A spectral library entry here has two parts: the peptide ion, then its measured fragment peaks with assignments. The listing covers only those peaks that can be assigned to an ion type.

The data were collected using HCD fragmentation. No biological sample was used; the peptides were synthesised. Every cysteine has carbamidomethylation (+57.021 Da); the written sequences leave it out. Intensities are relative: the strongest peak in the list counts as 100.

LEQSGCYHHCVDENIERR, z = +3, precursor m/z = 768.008
1) 101.070, int 8 = Q immonium
2) 175.118, int 7 = y1+
3) 215.139, int 34 = a2+
4) 243.133, int 33 = b2+
5) 331.218, int 12 = y2+
6) 371.192, int 12 = b3+
7) 408.722, int 31 = y6++
8) 595.779, int 10 = y9++
9) 644.614, int 7 = y15+++
10) 664.315, int 22 = y10++
11) 687.299, int 58 = y16+++
12) 730.316, int 38 = y17+++
13) 732.849, int 15 = y11++
14) 762.004, int 28 = p-H2O+++
15) 762.335, int 52 = p-NH3+++
16) 814.371, int 10 = y12++
17) 894.386, int 17 = y13++
18) 922.900, int 50 = y14++
19) 957.422, int 7 = y15-H2O++
20) 966.418, int 100 = y15++
21) 986.407, int 8 = b16++
22) 1021.454, int 7 = y16-H2O++
23) 1021.932, int 35 = y16-NH3++
24) 1030.444, int 84 = y16++
25) 1094.963, int 17 = y17++
Probability: 99%

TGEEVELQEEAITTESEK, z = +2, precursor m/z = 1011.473
1) 102.055, int 23 = E immonium
2) 129.102, int 15 = y1-H2O+
3) 147.113, int 19 = y1+
4) 159.076, int 52 = b2+
5) 187.071, int 40 = internal GE
6) 229.117, int 28 = internal EV
7) 231.099, int 15 = internal TE
8) 241.082, int 34 = internal EE-H2O
9) 242.149, int 14 = internal LQ
10) 258.107, int 14 = internal QE
11) 259.092, int 58 = internal EE
12) 270.108, int 22 = b3-H2O+
13) 288.119, int 75 = b3+
14) 316.113, int 39 = internal GEE
15) 330.128, int 16 = internal EEA
16) 340.150, int 20 = internal EEV-H2O
17) 358.160, int 18 = internal EEV
18) 363.187, int 45 = y3+
19) 399.150, int 37 = b4-H2O+
20) 417.161, int 73 = b4+
21) 474.220, int 14 = y4-H2O+
22) 492.232, int 27 = y4+
23) 516.226, int 20 = b5+
24) 593.278, int 49 = y5+
25) 627.260, int 17 = b6-H2O+
26) 645.270, int 17 = b6+
27) 694.324, int 100 = y6+
28) 807.408, int 39 = y7+
29) 878.448, int 38 = y8+
30) 1007.500, int 20 = y9+
31) 1136.529, int 34 = y10+
32) 1247.569, int 24 = y11-NH3+
33) 1377.680, int 22 = y12+
34) 1506.708, int 17 = y13+
Probability: 99%

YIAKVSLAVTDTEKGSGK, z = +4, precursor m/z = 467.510
1) 129.102, int 69 = y1-H2O+
2) 130.087, int 7 = y1-NH3+
3) 136.076, int 100 = Y immonium
4) 143.118, int 19 = internal AV-CO
5) 147.113, int 10 = y1+
6) 157.133, int 7 = internal IA-CO
7) 171.113, int 8 = internal AV
8) 173.128, int 16 = internal SL-CO
9) 185.129, int 7 = internal IA
10) 189.086, int 5 = internal TD-CO
11) 200.139, int 15 = internal AK
12) 201.123, int 16 = internal SL
13) 204.134, int 6 = y2+
14) 217.082, int 9 = internal TD
15) 249.159, int 42 = a2+
16) 272.160, int 11 = internal SLA
17) 277.154, int 7 = b2+
18) 348.188, int 17 = b3+
19) 353.690, int 9 = y7++
20) 371.229, int 7 = internal VSLA
21) 411.207, int 6 = y8++
22) 461.726, int 18 = y9++
23) 476.283, int 17 = b4+
24) 511.263, int 6 = y10++
25) 546.778, int 5 = y11++
26) 605.324, int 7 = y6+
27) 706.372, int 18 = y7+
28) 821.399, int 21 = y8+
29) 904.431, int 5 = y9-H2O+
30) 922.446, int 33 = y9+
31) 1021.518, int 8 = y10+
32) 1092.555, int 6 = y11+
Probability: 99%